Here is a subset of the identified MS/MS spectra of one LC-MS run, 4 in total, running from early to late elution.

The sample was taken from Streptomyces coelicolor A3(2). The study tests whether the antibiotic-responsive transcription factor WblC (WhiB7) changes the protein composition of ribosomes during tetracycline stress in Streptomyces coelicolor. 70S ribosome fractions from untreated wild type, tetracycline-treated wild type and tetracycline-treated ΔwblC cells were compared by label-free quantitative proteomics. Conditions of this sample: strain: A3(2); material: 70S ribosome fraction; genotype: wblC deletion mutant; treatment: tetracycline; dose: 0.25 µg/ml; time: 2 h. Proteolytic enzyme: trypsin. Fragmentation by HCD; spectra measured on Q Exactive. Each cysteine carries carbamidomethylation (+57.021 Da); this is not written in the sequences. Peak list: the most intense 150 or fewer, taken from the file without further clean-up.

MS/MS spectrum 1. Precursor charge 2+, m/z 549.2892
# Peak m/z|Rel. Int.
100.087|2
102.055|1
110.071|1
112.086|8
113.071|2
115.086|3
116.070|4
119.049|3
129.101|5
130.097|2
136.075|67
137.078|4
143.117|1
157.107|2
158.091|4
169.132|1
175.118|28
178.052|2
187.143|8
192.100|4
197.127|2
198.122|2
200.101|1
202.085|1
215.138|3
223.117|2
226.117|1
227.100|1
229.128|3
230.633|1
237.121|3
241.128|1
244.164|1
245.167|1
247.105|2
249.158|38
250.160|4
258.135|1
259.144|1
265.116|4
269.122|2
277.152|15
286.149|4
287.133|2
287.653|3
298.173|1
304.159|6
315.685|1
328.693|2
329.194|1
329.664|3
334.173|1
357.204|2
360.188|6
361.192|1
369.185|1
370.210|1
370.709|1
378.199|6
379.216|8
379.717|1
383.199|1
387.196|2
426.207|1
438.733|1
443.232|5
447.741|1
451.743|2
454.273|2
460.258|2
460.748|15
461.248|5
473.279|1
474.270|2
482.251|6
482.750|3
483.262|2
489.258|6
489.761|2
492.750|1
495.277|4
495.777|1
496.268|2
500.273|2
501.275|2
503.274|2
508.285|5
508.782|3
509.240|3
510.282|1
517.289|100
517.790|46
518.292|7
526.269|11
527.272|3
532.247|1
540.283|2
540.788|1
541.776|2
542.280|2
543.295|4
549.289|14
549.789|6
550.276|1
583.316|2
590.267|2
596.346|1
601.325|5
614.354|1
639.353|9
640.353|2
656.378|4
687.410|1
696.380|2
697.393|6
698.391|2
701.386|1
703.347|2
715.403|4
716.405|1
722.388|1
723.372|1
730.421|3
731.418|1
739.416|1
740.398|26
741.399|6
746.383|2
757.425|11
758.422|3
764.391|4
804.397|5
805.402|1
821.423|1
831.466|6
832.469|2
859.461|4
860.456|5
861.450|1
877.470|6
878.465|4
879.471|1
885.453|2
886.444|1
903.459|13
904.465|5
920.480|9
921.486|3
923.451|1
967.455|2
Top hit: IYTLM(+15.99)RER
Posterior probability: 0.99
Precursor mass error: -5.5 ppm
Organism: Streptomyces coelicolor
Peaks accounted for:
y1+	175.118
y2+	304.159
y3+	460.258
y6+	821.423
y7++	492.750
b2+	277.152
b3+	378.199
b7+	923.451
y1-H2O+	157.107
y1-NH3+	158.091
y2-H2O+	286.149
y2-NH3+	287.133
y3-NH3+	443.232
y4-CH4SO+	543.295
y4-NH3+	590.267
y5-CH4SO+	656.378
y5-NH3+	703.347
y6-CH4SO+	757.425
y6-NH3+	804.397
y7-NH3+	967.455
y7-CH4SO++	460.748
b2-H2O+	259.144
b3-H2O+	360.188
b6-CH4SO+	730.421
b7-CH4SO+	859.461
a2+	249.158
precursor-CH4SO++	517.289
precursor-H2O++	540.283
precursor++	549.289
imm. E	102.055
imm. R-NH3	112.086
imm. Y	136.075
imm. Y isotope	137.078
a2+ isotope	250.160
b3-H2O+ isotope	361.192
y7-CH4SO++ isotope	461.248
precursor-CH4SO++ isotope	517.790
precursor-CH4SO++ 2nd isotope	518.292
precursor-H2O++ isotope	540.788
precursor++ isotope	549.789
b6-CH4SO+ isotope	731.418
y6-CH4SO+ isotope	758.422
y6-NH3+ isotope	805.402

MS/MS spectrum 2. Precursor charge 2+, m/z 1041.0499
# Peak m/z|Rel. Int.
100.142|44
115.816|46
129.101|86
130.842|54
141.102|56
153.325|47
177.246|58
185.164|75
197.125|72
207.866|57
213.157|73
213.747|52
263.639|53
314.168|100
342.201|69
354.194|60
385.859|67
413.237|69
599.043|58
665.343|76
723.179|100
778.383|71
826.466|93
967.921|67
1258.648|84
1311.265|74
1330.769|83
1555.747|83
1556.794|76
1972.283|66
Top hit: VLEALPEAPAQTFGTAVGGPR
Posterior probability: 0.90
Precursor mass error: -4.8 ppm
Organism: Streptomyces coelicolor
Peaks accounted for:
y13+	1258.648
y14++	665.343
y16++	778.383
b2+	213.157
b3+	342.201
b4+	413.237
a2+	185.164
internal-LEA	314.168

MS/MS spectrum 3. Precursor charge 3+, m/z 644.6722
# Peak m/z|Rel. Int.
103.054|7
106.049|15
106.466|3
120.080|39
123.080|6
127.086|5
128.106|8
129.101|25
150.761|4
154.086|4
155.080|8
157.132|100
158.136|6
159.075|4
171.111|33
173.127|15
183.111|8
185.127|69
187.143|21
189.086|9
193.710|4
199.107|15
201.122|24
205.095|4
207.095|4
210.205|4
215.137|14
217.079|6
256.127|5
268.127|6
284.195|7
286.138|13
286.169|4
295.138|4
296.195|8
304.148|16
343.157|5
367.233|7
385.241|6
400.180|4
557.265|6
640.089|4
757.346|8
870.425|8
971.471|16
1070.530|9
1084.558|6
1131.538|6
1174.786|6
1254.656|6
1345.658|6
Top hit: AIVTLAEGDRIDIFGGPTS
Posterior probability: 0.90
Precursor mass error: -2.7 ppm
Organism: Streptomyces coelicolor
Peaks accounted for:
y1+	106.049
y2+	207.095
y3+	304.148
b2+	185.127
b3+	284.195
b4+	385.241
b12+	1254.656
y2-H2O+	189.086
y3-H2O+	286.138
y4-H2O+	343.157
y5-H2O+	400.180
b4-H2O+	367.233
a2+	157.132
internal-GP-CO	127.086
internal-GP	155.080
internal-PT-CO	171.111
internal-VT-CO	173.127
internal-VT-H2O	183.111
internal-TL-CO	187.143
internal-PT	199.107
internal-VT	201.122
internal-FG	205.095
internal-TL	215.137
internal-GPT	256.127
imm. F	120.080
a2+ isotope	158.136

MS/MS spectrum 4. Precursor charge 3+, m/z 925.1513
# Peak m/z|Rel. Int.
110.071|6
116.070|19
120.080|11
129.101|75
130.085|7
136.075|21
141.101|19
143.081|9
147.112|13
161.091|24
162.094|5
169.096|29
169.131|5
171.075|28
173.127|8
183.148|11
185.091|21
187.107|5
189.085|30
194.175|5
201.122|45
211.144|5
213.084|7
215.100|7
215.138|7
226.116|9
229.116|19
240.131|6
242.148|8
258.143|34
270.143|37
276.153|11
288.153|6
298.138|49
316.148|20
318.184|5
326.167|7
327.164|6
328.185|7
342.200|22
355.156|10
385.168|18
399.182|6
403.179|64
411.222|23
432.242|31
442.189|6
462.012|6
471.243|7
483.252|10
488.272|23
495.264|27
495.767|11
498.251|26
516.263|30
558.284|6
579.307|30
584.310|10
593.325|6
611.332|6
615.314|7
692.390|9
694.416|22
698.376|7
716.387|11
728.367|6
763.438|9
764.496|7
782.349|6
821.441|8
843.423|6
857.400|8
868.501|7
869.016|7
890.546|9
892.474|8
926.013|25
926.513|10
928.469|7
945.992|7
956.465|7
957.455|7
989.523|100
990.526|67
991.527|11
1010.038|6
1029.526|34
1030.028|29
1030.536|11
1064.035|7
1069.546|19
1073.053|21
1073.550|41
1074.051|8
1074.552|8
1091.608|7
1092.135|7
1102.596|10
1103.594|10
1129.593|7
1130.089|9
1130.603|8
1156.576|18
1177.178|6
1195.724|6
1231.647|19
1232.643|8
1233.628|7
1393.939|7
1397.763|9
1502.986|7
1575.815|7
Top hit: STVDILSPAGEKTGSVELPAEIFGVEK
Posterior probability: 0.99
Precursor mass error: -4.0 ppm
Organism: Streptomyces coelicolor
Peaks accounted for:
y1+	147.112
y2+	276.153
y4+	432.242
y5+	579.307
y6+	692.390
y7+	821.441
y7++	411.222
y8+	892.474
y9+	989.523
y9++	495.264
y10+	1102.596
y11+	1231.647
y15+	1575.815
y20++	1029.526
y21++	1073.053
y22++	1129.593
b2+	189.085
b3+	288.153
b4+	403.179
b5+	516.263
b7+	716.387
y1-H2O+	129.101
y1-NH3+	130.085
y2-H2O+	258.143
y21-H2O++	1064.035
b2-H2O+	171.075
b3-H2O+	270.143
b4-H2O+	385.168
b5-H2O+	498.251
b6-H2O+	611.332
b7-H2O+	698.376
a2+	161.091
internal-PA-CO	141.101
internal-PA	169.096
internal-TV-CO	173.127
internal-LP-CO	183.148
internal-SP	185.091
internal-SV	187.107
internal-TV	201.122
internal-LP	211.144
internal-VD	215.100
internal-PAG	226.116
internal-DI	229.116
internal-PAE	298.138
internal-TVD	316.148
internal-VDI	328.185
internal-DIL	342.200
internal-PAGE	355.156
internal-PAGEK	483.252
internal-PAEIF	558.284
imm. F	120.080
a2+ isotope	162.094
y9++ isotope	495.767
y9+ isotope	990.526
y9+ 2nd isotope	991.527
y20++ isotope	1030.028
y20++ 2nd isotope	1030.536
y21++ isotope	1073.550
y21++ 2nd isotope	1074.051
y21++ 3rd isotope	1074.552
y10+ isotope	1103.594
y22++ isotope	1130.089
y11+ isotope	1232.643